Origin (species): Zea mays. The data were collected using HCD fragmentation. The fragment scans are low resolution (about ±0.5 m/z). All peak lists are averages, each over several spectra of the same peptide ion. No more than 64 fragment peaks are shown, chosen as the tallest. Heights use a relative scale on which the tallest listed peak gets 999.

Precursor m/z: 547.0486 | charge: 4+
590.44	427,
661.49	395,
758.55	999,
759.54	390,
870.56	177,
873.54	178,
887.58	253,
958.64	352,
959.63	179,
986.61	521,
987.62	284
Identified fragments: 590.44 y6, 661.49 y7, 758.55 y8, 873.54 y9, 887.58 b9, 986.61 b10, 870.56 b9-NH3, 958.64 a10, 759.54 y8 isotope, 987.62 b10 isotope
Best hit: IHRPGGAPTVPAGTDPATGVVSK (very likely)
Molecular formula: C95H157N29O30; Share of listed intensity explained: 96%